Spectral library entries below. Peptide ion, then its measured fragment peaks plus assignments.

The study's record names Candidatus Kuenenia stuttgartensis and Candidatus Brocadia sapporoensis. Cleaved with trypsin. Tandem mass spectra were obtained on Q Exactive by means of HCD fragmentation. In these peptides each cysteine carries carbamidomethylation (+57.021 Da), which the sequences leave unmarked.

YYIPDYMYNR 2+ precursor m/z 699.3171
mz: 101.072 | intensity: 3
mz: 102.056 | intensity: 4
mz: 104.054 | intensity: 4 | assignment: imm M
mz: 110.072 | intensity: 13
mz: 112.088 | intensity: 2 | assignment: imm R-NH3
mz: 113.072 | intensity: 2
mz: 115.087 | intensity: 2
mz: 116.071 | intensity: 1
mz: 119.050 | intensity: 2
mz: 120.081 | intensity: 17
mz: 127.087 | intensity: 1
mz: 129.067 | intensity: 1
mz: 129.103 | intensity: 19
mz: 130.066 | intensity: 2
mz: 130.087 | intensity: 5
mz: 134.097 | intensity: 3
mz: 134.994 | intensity: 2
mz: 136.076 | intensity: 78 | assignment: imm Y
mz: 141.103 | intensity: 2
mz: 143.118 | intensity: 5
mz: 147.113 | intensity: 7
mz: 155.082 | intensity: 2
mz: 157.098 | intensity: 2
mz: 157.134 | intensity: 5
mz: 158.093 | intensity: 3 | assignment: y1-NH3
mz: 159.077 | intensity: 1
mz: 159.092 | intensity: 2
mz: 159.114 | intensity: 2
mz: 167.056 | intensity: 2
mz: 169.098 | intensity: 1
mz: 171.113 | intensity: 2
mz: 173.093 | intensity: 2
mz: 173.130 | intensity: 5
mz: 175.120 | intensity: 14 | assignment: y1
mz: 183.150 | intensity: 2
mz: 185.093 | intensity: 5 | assignment: int(PD-CO)
mz: 185.129 | intensity: 3
mz: 185.166 | intensity: 3
mz: 187.145 | intensity: 4
mz: 197.130 | intensity: 2
mz: 199.181 | intensity: 2
mz: 200.140 | intensity: 1
mz: 201.087 | intensity: 1
mz: 201.124 | intensity: 4
mz: 205.099 | intensity: 1
mz: 213.088 | intensity: 10 | assignment: int(PD)
mz: 215.140 | intensity: 3
mz: 219.113 | intensity: 2
mz: 225.044 | intensity: 3
mz: 226.119 | intensity: 1
mz: 226.156 | intensity: 1
mz: 227.068 | intensity: 1
mz: 228.136 | intensity: 1
mz: 229.119 | intensity: 2
mz: 233.129 | intensity: 1
mz: 239.095 | intensity: 5
mz: 240.135 | intensity: 1
mz: 245.078 | intensity: 1
mz: 247.107 | intensity: 1
mz: 249.161 | intensity: 2
mz: 255.111 | intensity: 2
mz: 258.111 | intensity: 1
mz: 258.146 | intensity: 2
mz: 265.119 | intensity: 2
mz: 267.114 | intensity: 2
mz: 272.136 | intensity: 3 | assignment: y2-NH3
mz: 272.173 | intensity: 5
mz: 278.115 | intensity: 2 | assignment: int(YN)
mz: 279.098 | intensity: 1 | assignment: int(DY)
mz: 286.189 | intensity: 1
mz: 288.204 | intensity: 2
mz: 289.163 | intensity: 2 | assignment: y2
mz: 295.110 | intensity: 2 | assignment: int(YM)
mz: 299.066 | intensity: 2
mz: 299.140 | intensity: 100 | assignment: a2
mz: 327.135 | intensity: 39 | assignment: b2
mz: 376.151 | intensity: 11 | assignment: int(PDY)
mz: 388.126 | intensity: 8
mz: 410.138 | intensity: 1 | assignment: int(DYM)
mz: 418.172 | intensity: 1
mz: 431.196 | intensity: 1
mz: 435.201 | intensity: 2 | assignment: y3-NH3
mz: 452.230 | intensity: 5 | assignment: y3
mz: 479.197 | intensity: 2
mz: 479.710 | intensity: 5 | assignment: y7²⁺
mz: 507.190 | intensity: 2 | assignment: int(PDYM)
mz: 583.268 | intensity: 5 | assignment: y4
mz: 642.255 | intensity: 2
mz: 670.258 | intensity: 2 | assignment: int(PDYMY)
mz: 729.306 | intensity: 2 | assignment: y5-NH3
mz: 746.331 | intensity: 32 | assignment: y5
mz: 748.326 | intensity: 2
mz: 844.332 | intensity: 1 | assignment: y6-NH3
mz: 861.359 | intensity: 9 | assignment: y6
mz: 932.462 | intensity: 2
mz: 941.385 | intensity: 3 | assignment: y7-NH3
mz: 956.387 | intensity: 1
mz: 958.411 | intensity: 44 | assignment: y7
mz: 1071.496 | intensity: 6 | assignment: y8
mz: 1072.486 | intensity: 2
Confidence in the match: 0.99

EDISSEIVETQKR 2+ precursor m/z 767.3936
mz: 110.072 | intensity: 63
mz: 111.045 | intensity: 8
mz: 119.050 | intensity: 10
mz: 120.082 | intensity: 21
mz: 129.103 | intensity: 89
mz: 130.087 | intensity: 21
mz: 136.076 | intensity: 52
mz: 144.081 | intensity: 10
mz: 147.114 | intensity: 27
mz: 173.093 | intensity: 10
mz: 173.129 | intensity: 19 | assignment: int(IS-CO)
mz: 175.120 | intensity: 72 | assignment: y1
mz: 185.167 | intensity: 11
mz: 187.145 | intensity: 13
mz: 188.438 | intensity: 8
mz: 197.130 | intensity: 11
mz: 199.072 | intensity: 21
mz: 201.125 | intensity: 31 | assignment: int(IS)
mz: 204.135 | intensity: 11
mz: 212.104 | intensity: 11
mz: 215.140 | intensity: 15
mz: 217.083 | intensity: 12 | assignment: a2
mz: 224.843 | intensity: 9
mz: 227.067 | intensity: 34 | assignment: b2-H2O
mz: 231.073 | intensity: 10
mz: 245.078 | intensity: 99 | assignment: b2
mz: 268.091 | intensity: 10
mz: 290.181 | intensity: 10
mz: 300.979 | intensity: 9
mz: 301.014 | intensity: 9
mz: 303.215 | intensity: 11 | assignment: y2
mz: 307.116 | intensity: 23
mz: 311.172 | intensity: 18
mz: 312.156 | intensity: 22
mz: 340.152 | intensity: 25 | assignment: b3-H2O
mz: 341.186 | intensity: 10
mz: 358.162 | intensity: 15 | assignment: b3
mz: 399.187 | intensity: 14
mz: 427.183 | intensity: 30 | assignment: b4-H2O
mz: 431.273 | intensity: 9 | assignment: y3
mz: 435.011 | intensity: 28
mz: 445.199 | intensity: 10 | assignment: b4
mz: 474.496 | intensity: 9
mz: 490.270 | intensity: 9
mz: 500.238 | intensity: 18
mz: 507.938 | intensity: 9
mz: 508.276 | intensity: 23
mz: 528.039 | intensity: 12
mz: 532.322 | intensity: 29 | assignment: y4
mz: 601.346 | intensity: 11
mz: 633.279 | intensity: 9
mz: 661.363 | intensity: 32 | assignment: y5
mz: 666.879 | intensity: 10
mz: 737.365 | intensity: 11
mz: 760.438 | intensity: 100 | assignment: y6
mz: 761.424 | intensity: 24
mz: 836.129 | intensity: 16
mz: 873.516 | intensity: 79 | assignment: y7
mz: 951.510 | intensity: 10
mz: 1002.544 | intensity: 29
mz: 1082.604 | intensity: 16
mz: 1089.594 | intensity: 47 | assignment: y9
mz: 1090.576 | intensity: 20
mz: 1176.623 | intensity: 55 | assignment: y10
mz: 1177.605 | intensity: 36
mz: 1260.600 | intensity: 12
Confidence in the match: 0.99

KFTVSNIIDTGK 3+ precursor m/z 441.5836
mz: 101.072 | intensity: 3
mz: 101.108 | intensity: 2 | assignment: a1
mz: 102.056 | intensity: 3
mz: 103.022 | intensity: 2
mz: 110.072 | intensity: 8
mz: 111.045 | intensity: 2
mz: 112.088 | intensity: 2
mz: 113.072 | intensity: 2
mz: 115.087 | intensity: 2
mz: 116.071 | intensity: 3
mz: 118.999 | intensity: 3
mz: 119.050 | intensity: 3
mz: 120.081 | intensity: 21 | assignment: imm F
mz: 129.103 | intensity: 36 | assignment: y1-H2O
mz: 130.050 | intensity: 2
mz: 130.087 | intensity: 10 | assignment: y1-NH3
mz: 134.994 | intensity: 2
mz: 136.076 | intensity: 100
mz: 141.103 | intensity: 3
mz: 143.118 | intensity: 2
mz: 147.077 | intensity: 2
mz: 147.113 | intensity: 17 | assignment: y1
mz: 149.010 | intensity: 2
mz: 153.103 | intensity: 2
mz: 155.118 | intensity: 3
mz: 157.098 | intensity: 2
mz: 157.134 | intensity: 3
mz: 158.093 | intensity: 6
mz: 159.077 | intensity: 2
mz: 161.129 | intensity: 2
mz: 171.114 | intensity: 2
mz: 173.129 | intensity: 3
mz: 175.088 | intensity: 2
mz: 175.120 | intensity: 16
mz: 183.113 | intensity: 4
mz: 183.150 | intensity: 3
mz: 184.073 | intensity: 2
mz: 185.130 | intensity: 2
mz: 185.165 | intensity: 3
mz: 186.124 | intensity: 7 | assignment: y2-H2O
mz: 187.109 | intensity: 3 | assignment: y2-NH3
mz: 189.087 | intensity: 3
mz: 195.100 | intensity: 6
mz: 199.072 | intensity: 2
mz: 199.181 | intensity: 4
mz: 200.140 | intensity: 3
mz: 201.125 | intensity: 6
mz: 202.083 | intensity: 3
mz: 204.135 | intensity: 22 | assignment: y2
mz: 215.140 | intensity: 2
mz: 224.651 | intensity: 2
mz: 227.032 | intensity: 3
mz: 229.118 | intensity: 3
mz: 231.114 | intensity: 2
mz: 232.141 | intensity: 2
mz: 233.166 | intensity: 2
mz: 249.161 | intensity: 58
mz: 256.094 | intensity: 2
mz: 257.163 | intensity: 2
mz: 261.158 | intensity: 2
mz: 267.148 | intensity: 2 | assignment: y5²⁺
mz: 269.041 | intensity: 2
mz: 269.134 | intensity: 3
mz: 269.170 | intensity: 2
mz: 270.146 | intensity: 6
mz: 276.172 | intensity: 4 | assignment: b2
mz: 277.155 | intensity: 15
mz: 284.177 | intensity: 3
mz: 287.172 | intensity: 3 | assignment: y3-H2O
mz: 305.183 | intensity: 32 | assignment: y3
mz: 314.184 | intensity: 7
mz: 331.210 | intensity: 13
mz: 334.178 | intensity: 3
mz: 377.220 | intensity: 4 | assignment: b3
mz: 402.200 | intensity: 5 | assignment: y4-H2O
mz: 403.186 | intensity: 2 | assignment: y4-NH3
mz: 420.211 | intensity: 26 | assignment: y4
mz: 427.270 | intensity: 3
mz: 444.295 | intensity: 19
mz: 448.293 | intensity: 2 | assignment: a4
mz: 458.278 | intensity: 2 | assignment: b4-H2O
mz: 476.290 | intensity: 7 | assignment: b4
mz: 515.286 | intensity: 3 | assignment: y5-H2O
mz: 526.275 | intensity: 9
mz: 533.295 | intensity: 21 | assignment: y5
mz: 543.259 | intensity: 2
mz: 545.308 | intensity: 3 | assignment: b5-H2O
mz: 563.321 | intensity: 3 | assignment: b5
mz: 571.321 | intensity: 2
mz: 572.321 | intensity: 2
mz: 590.335 | intensity: 3
mz: 607.359 | intensity: 62
mz: 642.330 | intensity: 3
mz: 646.380 | intensity: 3 | assignment: y6
mz: 659.351 | intensity: 2 | assignment: b6-H2O
mz: 660.339 | intensity: 7 | assignment: b6-NH3
mz: 677.363 | intensity: 9 | assignment: b6
mz: 708.406 | intensity: 2
mz: 720.442 | intensity: 11
mz: 790.442 | intensity: 2 | assignment: b7
Confidence in the match: 0.99

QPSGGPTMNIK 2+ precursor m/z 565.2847
mz: 120.081 | intensity: 20
mz: 127.086 | intensity: 8 | assignment: int(GP-CO)
mz: 129.066 | intensity: 10
mz: 129.102 | intensity: 71 | assignment: y1-H2O
mz: 130.086 | intensity: 81 | assignment: y1-NH3
mz: 136.075 | intensity: 83
mz: 143.118 | intensity: 6
mz: 145.060 | intensity: 27 | assignment: int(SG)
mz: 145.097 | intensity: 9
mz: 147.044 | intensity: 8
mz: 147.112 | intensity: 92 | assignment: y1
mz: 155.081 | intensity: 14 | assignment: int(GP)
mz: 156.076 | intensity: 9
mz: 157.061 | intensity: 5
mz: 157.097 | intensity: 7 | assignment: int(PS-CO)
mz: 171.112 | intensity: 23 | assignment: int(PT-CO)
mz: 173.128 | intensity: 6
mz: 175.119 | intensity: 24
mz: 180.113 | intensity: 30
mz: 181.060 | intensity: 7
mz: 181.097 | intensity: 81 | assignment: int(PT-H2O)
mz: 184.071 | intensity: 6 | assignment: int(SGG-H2O)
mz: 185.092 | intensity: 5 | assignment: int(PS)
mz: 185.164 | intensity: 16
mz: 191.019 | intensity: 5
mz: 191.081 | intensity: 8
mz: 195.039 | intensity: 7
mz: 198.123 | intensity: 8 | assignment: a2
mz: 199.107 | intensity: 16 | assignment: int(PT)
mz: 200.139 | intensity: 21 | assignment: int(NI-CO)
mz: 202.082 | intensity: 18 | assignment: int(SGG)
mz: 204.134 | intensity: 14
mz: 208.107 | intensity: 72 | assignment: b2-H2O
mz: 209.029 | intensity: 11
mz: 209.091 | intensity: 100 | assignment: b2-NH3
mz: 212.102 | intensity: 7 | assignment: int(GGP)
mz: 213.159 | intensity: 13
mz: 216.134 | intensity: 7
mz: 228.134 | intensity: 9 | assignment: int(NI)
mz: 232.108 | intensity: 6
mz: 232.140 | intensity: 11
mz: 235.118 | intensity: 9
mz: 240.097 | intensity: 6
mz: 242.186 | intensity: 7 | assignment: y2-H2O
mz: 246.090 | intensity: 26 | assignment: int(MN)
mz: 256.128 | intensity: 8 | assignment: int(GPT)
mz: 260.196 | intensity: 43 | assignment: y2
mz: 268.128 | intensity: 6
mz: 271.139 | intensity: 7
mz: 278.113 | intensity: 35
mz: 280.128 | intensity: 6
mz: 284.196 | intensity: 7
mz: 290.113 | intensity: 8
mz: 295.139 | intensity: 11 | assignment: b3-H2O
mz: 296.123 | intensity: 19 | assignment: b3-NH3
mz: 307.139 | intensity: 16
mz: 308.123 | intensity: 34
mz: 312.137 | intensity: 7 | assignment: int(PTM-H2O)
mz: 325.150 | intensity: 10
mz: 330.147 | intensity: 6 | assignment: int(PTM)
mz: 335.134 | intensity: 25
mz: 347.138 | intensity: 8 | assignment: int(TMN)
mz: 351.202 | intensity: 16
mz: 352.193 | intensity: 16 | assignment: y6²⁺
mz: 353.145 | intensity: 23 | assignment: b4-NH3
mz: 357.212 | intensity: 17 | assignment: y3-NH3
mz: 359.174 | intensity: 7 | assignment: int(MNI)
mz: 374.239 | intensity: 48 | assignment: y3
mz: 382.171 | intensity: 17
mz: 392.155 | intensity: 6
mz: 409.182 | intensity: 11 | assignment: b5-H2O
mz: 410.166 | intensity: 18 | assignment: b5-NH3
mz: 426.179 | intensity: 6
mz: 444.190 | intensity: 26 | assignment: int(PTMN)
mz: 458.144 | intensity: 6
mz: 505.279 | intensity: 41 | assignment: y4
mz: 513.211 | intensity: 10
mz: 529.279 | intensity: 9
mz: 556.281 | intensity: 16 | assignment: p-H2O²⁺
mz: 557.274 | intensity: 17 | assignment: int(PTMNI)
mz: 589.272 | intensity: 10
mz: 590.256 | intensity: 11
mz: 597.269 | intensity: 5
mz: 606.326 | intensity: 35 | assignment: y5
mz: 607.282 | intensity: 36 | assignment: b7-H2O
mz: 608.266 | intensity: 5 | assignment: b7-NH3
mz: 616.311 | intensity: 7
mz: 645.265 | intensity: 6
mz: 685.369 | intensity: 6 | assignment: y6-H2O
mz: 703.379 | intensity: 56 | assignment: y6
mz: 710.328 | intensity: 17
mz: 720.312 | intensity: 6
mz: 738.322 | intensity: 38 | assignment: b8-H2O
mz: 760.400 | intensity: 34 | assignment: y7
mz: 817.421 | intensity: 26 | assignment: y8
mz: 824.369 | intensity: 15
mz: 852.365 | intensity: 87 | assignment: b9-H2O
mz: 904.453 | intensity: 52 | assignment: y9
mz: 937.453 | intensity: 15
mz: 965.447 | intensity: 8 | assignment: b10-H2O
Confidence in the match: 0.99

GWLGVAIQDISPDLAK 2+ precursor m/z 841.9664
mz: 120.082 | intensity: 21
mz: 129.103 | intensity: 27 | assignment: y1-H2O
mz: 130.065 | intensity: 14
mz: 130.087 | intensity: 7 | assignment: y1-NH3
mz: 132.081 | intensity: 20
mz: 136.076 | intensity: 14
mz: 143.118 | intensity: 4 | assignment: int(LG-CO)
mz: 147.113 | intensity: 12 | assignment: y1
mz: 157.098 | intensity: 6 | assignment: int(GV)
mz: 157.134 | intensity: 8 | assignment: int(AI-CO)
mz: 159.092 | intensity: 25 | assignment: imm W
mz: 169.134 | intensity: 3
mz: 171.114 | intensity: 9 | assignment: int(LG)
mz: 175.120 | intensity: 8
mz: 183.114 | intensity: 5
mz: 183.150 | intensity: 3
mz: 185.093 | intensity: 3 | assignment: int(SP)
mz: 185.129 | intensity: 6 | assignment: int(AI)
mz: 187.087 | intensity: 17
mz: 187.145 | intensity: 8
mz: 197.129 | intensity: 5
mz: 199.088 | intensity: 4
mz: 200.141 | intensity: 4 | assignment: y2-H2O
mz: 201.124 | intensity: 7 | assignment: y2-NH3
mz: 213.088 | intensity: 15 | assignment: int(PD)
mz: 215.140 | intensity: 5
mz: 216.114 | intensity: 37 | assignment: a2
mz: 218.151 | intensity: 12 | assignment: y2
mz: 225.160 | intensity: 4
mz: 228.135 | intensity: 17 | assignment: int(GVA)
mz: 229.119 | intensity: 6 | assignment: int(DI)
mz: 240.098 | intensity: 3
mz: 240.135 | intensity: 6
mz: 242.151 | intensity: 9 | assignment: int(IQ)
mz: 242.187 | intensity: 4
mz: 244.110 | intensity: 100 | assignment: b2
mz: 270.148 | intensity: 4
mz: 270.185 | intensity: 8 | assignment: int(LGV)
mz: 272.175 | intensity: 9
mz: 285.156 | intensity: 3
mz: 296.198 | intensity: 4
mz: 298.155 | intensity: 16
mz: 300.122 | intensity: 8 | assignment: int(SPD)
mz: 301.130 | intensity: 7
mz: 312.172 | intensity: 11
mz: 313.188 | intensity: 4 | assignment: int(AIQ)
mz: 313.226 | intensity: 8 | assignment: y3-H2O
mz: 315.144 | intensity: 3
mz: 316.116 | intensity: 3
mz: 316.154 | intensity: 3 | assignment: int(DIS)
mz: 326.172 | intensity: 14 | assignment: int(PDL)
mz: 327.208 | intensity: 3
mz: 331.235 | intensity: 17 | assignment: y3
mz: 341.220 | intensity: 11 | assignment: int(LGVA)
mz: 357.190 | intensity: 17 | assignment: b3
mz: 369.194 | intensity: 6
mz: 372.207 | intensity: 6
mz: 385.213 | intensity: 5
mz: 386.220 | intensity: 7 | assignment: a4
mz: 397.211 | intensity: 12 | assignment: int(PDLA)
mz: 399.188 | intensity: 6
mz: 411.240 | intensity: 12
mz: 413.203 | intensity: 7 | assignment: int(DISP)
mz: 414.215 | intensity: 25 | assignment: b4
mz: 426.198 | intensity: 4
mz: 427.184 | intensity: 6
mz: 428.215 | intensity: 10 | assignment: int(AIQD)
mz: 444.209 | intensity: 4 | assignment: int(QDIS)
mz: 446.263 | intensity: 4 | assignment: y4
mz: 456.249 | intensity: 3
mz: 457.258 | intensity: 5
mz: 468.263 | intensity: 6
mz: 471.236 | intensity: 4
mz: 482.280 | intensity: 11
mz: 484.240 | intensity: 7
mz: 485.305 | intensity: 8
mz: 513.287 | intensity: 8 | assignment: b5
mz: 525.311 | intensity: 4 | assignment: y5-H2O
mz: 528.229 | intensity: 5
mz: 539.300 | intensity: 5
mz: 541.301 | intensity: 3 | assignment: y10-H2O²⁺
mz: 543.316 | intensity: 68 | assignment: y5
mz: 556.329 | intensity: 8 | assignment: a6
mz: 566.305 | intensity: 4
mz: 584.320 | intensity: 10 | assignment: b6
mz: 585.244 | intensity: 5
mz: 612.336 | intensity: 3 | assignment: y6-H2O
mz: 628.332 | intensity: 3
mz: 630.349 | intensity: 43 | assignment: y6
mz: 697.402 | intensity: 3 | assignment: b7
mz: 743.432 | intensity: 21 | assignment: y7
mz: 855.509 | intensity: 15
mz: 858.461 | intensity: 22 | assignment: y8
mz: 968.571 | intensity: 5
mz: 969.488 | intensity: 17 | assignment: y9-NH3
mz: 986.520 | intensity: 16 | assignment: y9
mz: 1099.605 | intensity: 18 | assignment: y10
mz: 1170.642 | intensity: 27 | assignment: y11
mz: 1269.714 | intensity: 4 | assignment: y12
mz: 1326.733 | intensity: 13 | assignment: y13
Confidence in the match: 0.99